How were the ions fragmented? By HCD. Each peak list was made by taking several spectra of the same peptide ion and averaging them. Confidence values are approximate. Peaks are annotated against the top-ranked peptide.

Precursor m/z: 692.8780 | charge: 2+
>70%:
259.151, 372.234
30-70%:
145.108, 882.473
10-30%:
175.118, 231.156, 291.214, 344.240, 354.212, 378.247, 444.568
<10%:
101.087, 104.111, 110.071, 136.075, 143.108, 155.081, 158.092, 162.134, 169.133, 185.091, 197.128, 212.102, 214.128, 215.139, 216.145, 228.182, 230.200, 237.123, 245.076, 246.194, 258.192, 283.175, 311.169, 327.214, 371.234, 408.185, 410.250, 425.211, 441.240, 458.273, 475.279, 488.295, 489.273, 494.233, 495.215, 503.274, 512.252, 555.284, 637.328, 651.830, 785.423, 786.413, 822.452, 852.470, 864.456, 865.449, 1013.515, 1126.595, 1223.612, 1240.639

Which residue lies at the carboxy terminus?
That is arginine (R).

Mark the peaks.
145.108 intact tag
155.081 int. PG
158.092 y1-NH3
169.133 int. PV-CO
175.118 y1
185.091 int. SP
197.128 int. PV
212.102 int. PGG
231.156 a1
259.151 b1
311.169 int. PGGV
344.240 a2
372.234 b2
425.211 int. PGGVN
441.240 y4-NH3
458.273 y4
475.279 a3
503.274 b3
512.252 int. PGGVNS
555.284 y5-NH3
785.423 y8
786.413 y8 M+1
864.456 y9-H2O
865.449 y9-NH3
882.473 y9
1013.515 y10
1126.595 y11

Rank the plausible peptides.
[iTRAQ4plex]-NLMPGGVNSPVR
P(correct): 0.99
Runners-up: none close

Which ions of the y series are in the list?
y1, y4, y8, y9, y10 and y11.

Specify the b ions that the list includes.
b1, b2 and b3.

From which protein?
Glutamate-1-semialdehyde 2,1-aminomutase 1, chloroplastic (GSA1, P42799), residues 62 to 73 (shared; other genes: 1).